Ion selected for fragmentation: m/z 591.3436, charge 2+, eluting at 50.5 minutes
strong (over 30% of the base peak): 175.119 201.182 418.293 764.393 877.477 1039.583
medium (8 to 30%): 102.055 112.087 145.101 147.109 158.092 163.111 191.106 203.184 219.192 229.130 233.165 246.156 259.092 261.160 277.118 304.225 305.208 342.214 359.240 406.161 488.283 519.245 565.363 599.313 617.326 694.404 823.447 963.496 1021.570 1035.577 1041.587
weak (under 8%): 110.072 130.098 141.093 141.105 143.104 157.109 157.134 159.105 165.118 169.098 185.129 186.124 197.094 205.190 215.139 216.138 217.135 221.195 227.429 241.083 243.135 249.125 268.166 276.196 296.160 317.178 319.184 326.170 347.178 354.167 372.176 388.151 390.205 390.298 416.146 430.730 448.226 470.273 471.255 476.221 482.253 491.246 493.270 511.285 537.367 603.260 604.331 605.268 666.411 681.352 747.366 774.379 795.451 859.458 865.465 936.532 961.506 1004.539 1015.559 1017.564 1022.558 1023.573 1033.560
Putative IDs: {"[iTRAQ8plex]-LFEELAR": "99%"}
Calculated monoisotopic mass: 1180.6759 Da; Precursor mass error: -2.7 ppm; Cleavages seen: 6 of 6; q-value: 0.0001; Protein match: Pyruvate kinase (PKM, A0A452ET82); Species: Capra hircus; Precursor neutral mass: 1180.673 Da
Annotated peaks: 175.12 y(1)+ | 246.16 y(2)+ | 359.24 y(3)+ | 488.28 y(4)+ | 617.33 y(5)+ | 764.39 y(6)+ | 418.29 b(1)+ | 565.36 b(2)+ | 694.40 b(3)+ | 823.45 b(4)+ | 936.53 b(5)+ | 157.11 y(1)-H2O+ | 158.09 y(1)-NH3+ | 229.13 y(2)-NH3+ | 342.21 y(3)-NH3+ | 470.27 y(4)-H2O+ | 471.26 y(4)-NH3+ | 599.31 y(5)-H2O+ | 747.37 y(6)-NH3+ | 390.30 a(1)+ | 537.37 a(2)+ | 666.41 a(3)+ | 795.45 a(4)+ | 354.17 internal EEL-H2O | 372.18 internal EEL | 388.15 internal FEE-H2O | 406.16 internal FEE | 519.25 internal FEEL | 102.06 imm E | 112.09 imm R-NH3

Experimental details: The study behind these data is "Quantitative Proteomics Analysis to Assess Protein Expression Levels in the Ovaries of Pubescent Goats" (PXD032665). The sample was prepared from Capra hircus. Recorded for this sample: strain: Anhui white goat; material: ovary; itraq mix: prepubertal and pubertal ovaries. Enzymatic digestion was performed using trypsin. Note that the instrument was Q Exactive HF.